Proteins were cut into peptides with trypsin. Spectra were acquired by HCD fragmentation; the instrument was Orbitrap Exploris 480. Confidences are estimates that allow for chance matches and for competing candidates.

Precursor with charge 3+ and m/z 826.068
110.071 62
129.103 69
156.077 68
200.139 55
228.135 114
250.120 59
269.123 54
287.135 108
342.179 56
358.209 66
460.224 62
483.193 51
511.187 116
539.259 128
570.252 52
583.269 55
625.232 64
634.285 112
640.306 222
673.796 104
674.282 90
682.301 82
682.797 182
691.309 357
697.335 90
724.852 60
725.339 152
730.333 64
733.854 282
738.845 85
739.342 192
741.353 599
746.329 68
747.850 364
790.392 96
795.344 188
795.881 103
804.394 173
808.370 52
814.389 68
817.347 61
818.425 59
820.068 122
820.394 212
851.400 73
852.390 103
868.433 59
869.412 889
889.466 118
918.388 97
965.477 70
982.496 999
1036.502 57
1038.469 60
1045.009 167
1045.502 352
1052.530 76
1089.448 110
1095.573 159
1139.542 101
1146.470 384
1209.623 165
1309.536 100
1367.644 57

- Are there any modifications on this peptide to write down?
  No, none.

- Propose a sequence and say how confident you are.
  1. GSDGGHNGLKDTQNILQTTSYNR [0.99]

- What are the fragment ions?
  y8 982.50, y7 869.41, y6 741.35, b15²⁺ 747.85, b14²⁺ 691.31, y5 640.31, p-NH3³⁺ 820.39, b15-NH3²⁺ 739.34, b9 795.34, b14-NH3²⁺ 682.80, b16²⁺ 804.39, y10 1209.62, y9 1095.57, y4 539.26, p-H2O³⁺ 820.07, y15-NH3²⁺ 889.47, b6 511.19, NI internal 228.14, b13²⁺ 634.29, y7-NH3 852.39, b16-NH3²⁺ 795.88, b15-H2O²⁺ 738.85, b14-H2O²⁺ 682.30, y7-H2O 851.40, y8-NH3 965.48, b7 625.23, immonium H 110.07, b11 1038.47, NI-CO internal 200.14, b12²⁺ 570.25, a6 483.19

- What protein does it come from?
  Peptidyl-tRNA hydrolase (pth, F0RBH3, Cellulophaga lytica), residues 148 to 170.